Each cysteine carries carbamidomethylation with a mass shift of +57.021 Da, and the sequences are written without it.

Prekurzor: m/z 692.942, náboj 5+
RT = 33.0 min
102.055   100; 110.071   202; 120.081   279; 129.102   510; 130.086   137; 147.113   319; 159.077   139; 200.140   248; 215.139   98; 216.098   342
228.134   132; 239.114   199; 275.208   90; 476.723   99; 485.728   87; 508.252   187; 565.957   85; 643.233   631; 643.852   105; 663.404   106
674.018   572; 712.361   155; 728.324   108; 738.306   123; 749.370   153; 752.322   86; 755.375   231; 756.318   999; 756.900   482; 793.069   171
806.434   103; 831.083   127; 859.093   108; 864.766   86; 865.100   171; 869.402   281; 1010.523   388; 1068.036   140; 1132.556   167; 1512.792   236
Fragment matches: {"147.113": "y1 +K", "275.208": "y2 +K", "663.404": "y6", "643.852": "y12²⁺", "1512.792": "y14 +PE", "756.900": "y14²⁺", "806.434": "y15²⁺ +V", "1010.523": "y19²⁺", "674.018": "y19³⁺", "1068.036": "y20²⁺ +D", "712.361": "y20³⁺", "1132.556": "y21²⁺ +E", "755.375": "y21³⁺", "793.069": "y22³⁺ +I", "831.083": "y23³⁺ +N", "864.766": "y24³⁺ +T", "239.114": "b2 +TH", "643.233": "b6", "756.318": "b7 +I", "869.402": "b8 +L", "485.728": "b9²⁺ +T", "129.102": "y1-H2O", "130.086": "y1-NH3", "738.306": "b7-H2O", "476.723": "b9-H2O²⁺", "728.324": "a7", "200.140": "int NI-CO", "215.139": "int LT", "216.098": "int TN", "228.134": "int NI", "508.252": "int PSSHV", "102.055": "imm. E", "110.071": "imm. H", "120.081": "imm. F", "865.100": "y24³⁺ isotope"}
Best candidate: THSDSDILTNIEDPSSHVPEFSSSSKTSTVKK
Probability: 0.90
Chemical formula: C146H234N40O57
Calculated monoisotopic mass: 3459.6642 Da
Cleavages seen: 15 of 31
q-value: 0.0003
Neutral mass: 3459.674 Da
Order taken from the database: T1-H2, S3-D6, P14-H17, P19-E20, F21-K26, T27-V30

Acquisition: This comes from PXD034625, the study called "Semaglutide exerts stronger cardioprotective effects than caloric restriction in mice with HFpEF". Material from Mus musculus was analysed. Experimental condition: material: blood plasma. Proteolysis: trypsin. Fragment ions were generated by HCD.